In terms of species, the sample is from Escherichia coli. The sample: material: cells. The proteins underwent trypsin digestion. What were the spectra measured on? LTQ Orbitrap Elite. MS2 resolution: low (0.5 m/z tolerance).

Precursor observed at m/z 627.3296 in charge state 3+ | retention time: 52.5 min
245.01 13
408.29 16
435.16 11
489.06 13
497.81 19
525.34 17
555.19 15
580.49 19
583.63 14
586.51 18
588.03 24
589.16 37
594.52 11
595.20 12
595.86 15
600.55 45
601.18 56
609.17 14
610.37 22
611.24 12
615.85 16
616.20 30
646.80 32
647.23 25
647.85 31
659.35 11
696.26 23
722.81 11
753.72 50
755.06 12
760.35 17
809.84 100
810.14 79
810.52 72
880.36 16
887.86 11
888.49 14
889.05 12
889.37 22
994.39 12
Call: NM(+15.99)INVALNNGTLQ(+0.98)HPVK
Confidence: likely, 65%
Alternative assignments: NM(+15.99)INVALNN(+0.98)GTLQHPVK, unlikely, 25%
These differ only in where the modification sits.
Protein's organism: Escherichia coli
Precursor neutral mass: 1878.967 Da
Peak assignments for the first candidate: 609.17 [y5] | 880.36 [y8] | 994.39 [y9] | 497.81 [y9++] | 555.19 [y10++] | 408.29 [y11+++] | 646.80 [y12++] | 696.26 [y13++] | 753.72 [y14++] | 809.84 [y15++] | 659.35 [b6] | 760.35 [b14-H2O++] | 489.06 [b4 or y9-H2O++]